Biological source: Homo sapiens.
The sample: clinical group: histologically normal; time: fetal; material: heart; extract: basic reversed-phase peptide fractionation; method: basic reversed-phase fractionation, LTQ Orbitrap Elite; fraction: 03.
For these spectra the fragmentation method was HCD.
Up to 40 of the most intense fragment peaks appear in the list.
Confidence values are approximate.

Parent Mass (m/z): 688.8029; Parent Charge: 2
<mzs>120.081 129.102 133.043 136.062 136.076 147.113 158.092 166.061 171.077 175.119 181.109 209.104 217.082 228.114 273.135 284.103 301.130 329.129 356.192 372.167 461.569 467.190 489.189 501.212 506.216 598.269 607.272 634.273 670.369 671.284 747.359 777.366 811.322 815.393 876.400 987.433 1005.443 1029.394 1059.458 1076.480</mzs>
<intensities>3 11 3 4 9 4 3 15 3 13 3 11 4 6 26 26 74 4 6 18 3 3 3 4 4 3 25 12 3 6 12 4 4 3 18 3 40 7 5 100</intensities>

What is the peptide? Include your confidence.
{"YHAEEIQC(cam)NGR": "almost certain"}

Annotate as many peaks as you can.
m/z 175.119: y1
m/z 506.216: y4
m/z 634.273: y5
m/z 747.359: y6
m/z 876.400: y7
m/z 1005.443: y8
m/z 1076.480: y9
m/z 607.272: y10++
m/z 301.130: b2
m/z 372.167: b3
m/z 501.212: b4
m/z 158.092: y1-NH3
m/z 489.189: y4-NH3
m/z 987.433: y8-H2O
m/z 1059.458: y9-NH3
m/z 598.269: y10-H2O++
m/z 273.135: a2
m/z 181.109: int. HA-CO
m/z 209.104: int. HA
m/z 467.190: int. HAEE
m/z 133.043: C(cam) immonium
m/z 136.076: Y immonium

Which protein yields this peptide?
Cysteine and glycine-rich protein 3 (CSRP3, P50461), residues 18 to 28.

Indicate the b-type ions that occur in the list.
b2, b3 and b4.

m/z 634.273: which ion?
The m/z 634.273 peak is y5, meaning the last 5 residues (QCNGR), charge 1+.